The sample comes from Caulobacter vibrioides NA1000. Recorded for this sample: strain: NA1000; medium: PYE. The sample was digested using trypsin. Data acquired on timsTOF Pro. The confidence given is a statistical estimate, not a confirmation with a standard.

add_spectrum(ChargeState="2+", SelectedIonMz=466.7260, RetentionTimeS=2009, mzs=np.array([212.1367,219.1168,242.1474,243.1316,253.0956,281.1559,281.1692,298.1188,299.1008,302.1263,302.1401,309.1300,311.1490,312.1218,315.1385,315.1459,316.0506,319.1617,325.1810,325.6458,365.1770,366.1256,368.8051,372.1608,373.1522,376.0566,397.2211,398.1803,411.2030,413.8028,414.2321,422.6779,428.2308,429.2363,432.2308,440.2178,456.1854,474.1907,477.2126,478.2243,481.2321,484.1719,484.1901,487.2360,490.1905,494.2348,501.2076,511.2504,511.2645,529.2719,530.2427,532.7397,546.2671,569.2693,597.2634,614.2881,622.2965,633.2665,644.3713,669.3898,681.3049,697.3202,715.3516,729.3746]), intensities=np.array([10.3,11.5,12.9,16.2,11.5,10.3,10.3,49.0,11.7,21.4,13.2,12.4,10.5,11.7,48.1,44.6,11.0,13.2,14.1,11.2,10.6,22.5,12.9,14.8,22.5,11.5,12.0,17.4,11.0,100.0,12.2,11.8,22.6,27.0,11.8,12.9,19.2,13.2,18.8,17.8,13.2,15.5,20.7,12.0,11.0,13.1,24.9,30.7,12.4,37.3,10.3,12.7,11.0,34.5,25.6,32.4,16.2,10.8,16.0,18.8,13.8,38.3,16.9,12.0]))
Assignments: 319.1617 is y3, 373.1522 is b3, 501.2076 is b4, 614.2881 is b5, 715.3516 is b6, 302.1401 is y3-NH3, 414.2321 is y4-H2O, 484.1901 is b4-NH3, 597.2634 is b5-NH3, 697.3202 is b6-H2O
Interpretation: GEWQLTQA
Assignment confidence: 0.95
Also possible: none
Monoisotopic mass: 931.4399 Da
Backbone bonds with an ion: 4 of 7
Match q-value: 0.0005
Protein match: 17 kDa surface antigen (CCNA_00359, A0A0H3C5P3)
Taxon: Caulobacter vibrioides